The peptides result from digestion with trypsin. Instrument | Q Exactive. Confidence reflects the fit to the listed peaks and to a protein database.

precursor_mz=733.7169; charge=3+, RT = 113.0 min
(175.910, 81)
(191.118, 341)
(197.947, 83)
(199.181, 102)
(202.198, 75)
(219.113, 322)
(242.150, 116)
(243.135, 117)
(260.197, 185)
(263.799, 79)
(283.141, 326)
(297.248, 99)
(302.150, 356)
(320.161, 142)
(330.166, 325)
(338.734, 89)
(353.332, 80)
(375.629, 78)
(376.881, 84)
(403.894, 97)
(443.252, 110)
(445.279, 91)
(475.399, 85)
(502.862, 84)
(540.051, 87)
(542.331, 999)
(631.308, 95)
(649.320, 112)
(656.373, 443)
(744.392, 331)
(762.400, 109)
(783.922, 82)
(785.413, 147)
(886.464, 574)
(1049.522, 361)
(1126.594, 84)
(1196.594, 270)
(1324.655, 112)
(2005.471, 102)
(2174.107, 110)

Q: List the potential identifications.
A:
  FATLSELIQFYTENPGQLK | firm, 99%

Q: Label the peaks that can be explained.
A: a2 (191.12) | b2 (219.11) | int. IQ (242.15) | int. EL (243.14) | y2 (260.20) | int. PGQ (283.14) | b3-H2O (302.15) | b3 (320.16) | int. LSE (330.17) | int. LSEL (443.25) | y4 (445.28) | y5 (542.33) | b6-H2O (631.31) | b6 (649.32) | y6 (656.37) | b7-H2O (744.39) | b7 (762.40) | y7 (785.41) | y8 (886.46) | y9 (1049.52) | y10 (1196.59) | y11 (1324.66)

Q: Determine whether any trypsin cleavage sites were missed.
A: It has none.